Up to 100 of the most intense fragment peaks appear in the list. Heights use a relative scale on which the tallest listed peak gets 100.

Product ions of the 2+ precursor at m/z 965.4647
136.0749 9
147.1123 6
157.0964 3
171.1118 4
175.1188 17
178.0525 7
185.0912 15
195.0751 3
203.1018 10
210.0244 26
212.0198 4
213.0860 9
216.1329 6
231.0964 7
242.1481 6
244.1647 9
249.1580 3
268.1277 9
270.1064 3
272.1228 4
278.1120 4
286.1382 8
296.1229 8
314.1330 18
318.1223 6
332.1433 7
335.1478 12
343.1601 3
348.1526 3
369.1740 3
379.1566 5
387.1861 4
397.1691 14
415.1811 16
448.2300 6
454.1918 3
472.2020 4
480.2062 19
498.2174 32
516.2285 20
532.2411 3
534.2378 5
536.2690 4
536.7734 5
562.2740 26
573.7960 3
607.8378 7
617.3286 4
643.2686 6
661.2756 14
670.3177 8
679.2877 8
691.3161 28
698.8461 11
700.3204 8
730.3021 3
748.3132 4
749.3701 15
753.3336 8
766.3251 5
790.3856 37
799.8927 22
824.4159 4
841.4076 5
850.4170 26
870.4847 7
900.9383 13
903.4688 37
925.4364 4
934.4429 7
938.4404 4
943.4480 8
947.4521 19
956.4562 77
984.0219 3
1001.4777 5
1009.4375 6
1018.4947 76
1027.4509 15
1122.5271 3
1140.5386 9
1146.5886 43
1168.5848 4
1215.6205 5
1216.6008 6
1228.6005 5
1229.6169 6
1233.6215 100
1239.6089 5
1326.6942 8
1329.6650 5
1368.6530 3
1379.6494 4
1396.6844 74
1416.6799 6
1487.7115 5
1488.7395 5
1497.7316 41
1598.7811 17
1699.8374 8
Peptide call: ETTTTYSKDIVENIC(+57.02)R 0.99
Chemical formula: C80H132N22O31S; Bonds covered: 15 of 15; Species: Mus musculus
Assigned peaks:
175.1188 y1+ +R
335.1478 y2+ +C(+57.02)
448.2300 y3+ +I
562.2740 y4+ +N
691.3161 y5+ +E
790.3856 y6+ +V
903.4688 y7+ +I
1018.4947 y8+ +D
1146.5886 y9+ +K
573.7960 y9++
1233.6215 y10+ +S
1396.6844 y11+ +Y
698.8461 y11++
1497.7316 y12+ +T
749.3701 y12++
1598.7811 y13+ +T
799.8927 y13++
1699.8374 y14+ +T
850.4170 y14++
900.9383 y15++ +T
231.0964 b2+ +ET
332.1433 b3+ +T
534.2378 b5+ +TT
1027.4509 b9+
1140.5386 b10+ +I
1239.6089 b11+ +V
1368.6530 b12+ +E
318.1223 y2-NH3+
1001.4777 y8-NH3+
1215.6205 y10-H2O+
1216.6008 y10-NH3+
1379.6494 y11-NH3+
841.4076 y14-H2O++
213.0860 b2-H2O+
314.1330 b3-H2O+
415.1811 b4-H2O+
516.2285 b5-H2O+
679.2877 b6-H2O+
766.3251 b7-H2O+
1009.4375 b9-H2O+
1122.5271 b10-H2O+
203.1018 a2+
956.4562 prec-H2O++
216.1329 SK internal
343.1601 VEN internal
136.0749 immonium Y

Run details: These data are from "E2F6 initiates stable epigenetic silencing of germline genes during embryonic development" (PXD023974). Sample origin: Mus musculus. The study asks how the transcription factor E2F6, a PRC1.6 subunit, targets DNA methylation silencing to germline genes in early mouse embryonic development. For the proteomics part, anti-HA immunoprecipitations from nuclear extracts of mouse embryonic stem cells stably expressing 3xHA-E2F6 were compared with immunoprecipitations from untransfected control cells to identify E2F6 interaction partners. Sample conditions: strain: E14TG2a embryonic stem cells; material: nuclear extract; genotype: control (no tagged E2F6); treatment: anti-HA immunoprecipitation. Measured on Q Exactive Plus.